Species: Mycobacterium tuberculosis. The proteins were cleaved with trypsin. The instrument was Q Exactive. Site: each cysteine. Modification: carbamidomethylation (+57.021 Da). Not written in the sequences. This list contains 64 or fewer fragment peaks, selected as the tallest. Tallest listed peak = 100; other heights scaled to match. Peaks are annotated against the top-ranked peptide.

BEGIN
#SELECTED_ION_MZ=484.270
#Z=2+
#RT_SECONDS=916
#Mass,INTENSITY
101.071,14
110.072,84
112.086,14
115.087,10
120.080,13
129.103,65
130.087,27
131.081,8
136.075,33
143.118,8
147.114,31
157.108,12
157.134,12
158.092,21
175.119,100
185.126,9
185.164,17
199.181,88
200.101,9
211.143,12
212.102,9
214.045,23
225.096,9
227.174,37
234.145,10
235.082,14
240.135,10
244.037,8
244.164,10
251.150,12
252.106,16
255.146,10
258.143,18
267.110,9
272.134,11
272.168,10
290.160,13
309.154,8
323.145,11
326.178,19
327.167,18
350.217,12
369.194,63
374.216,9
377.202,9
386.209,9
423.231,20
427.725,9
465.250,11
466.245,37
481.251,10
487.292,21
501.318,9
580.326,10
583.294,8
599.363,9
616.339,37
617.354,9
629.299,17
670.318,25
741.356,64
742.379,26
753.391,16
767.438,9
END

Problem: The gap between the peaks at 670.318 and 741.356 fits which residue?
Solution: With a residue mass of 71.037, alanine (A) matches the gap of 71.038.

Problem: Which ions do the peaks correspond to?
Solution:
175.119 y1 +R
369.194 y3 +HG
583.294 y5 +VD
670.318 y6 +S
741.356 y7 +A
427.725 y8(2+) +L
227.174 b2 +LL
157.108 y1-H2O
158.092 y1-NH3
199.181 a2
240.135 int. ASV-H2O
258.143 int. ASV
110.072 H immonium
112.086 R-NH3 immonium

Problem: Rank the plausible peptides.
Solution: LLASVDHGR (prob. 0.99)

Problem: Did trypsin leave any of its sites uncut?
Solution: There are none.

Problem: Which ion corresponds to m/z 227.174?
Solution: m/z 227.174 is assigned as b2, that is, the first 2 residues (LL), charge 1+.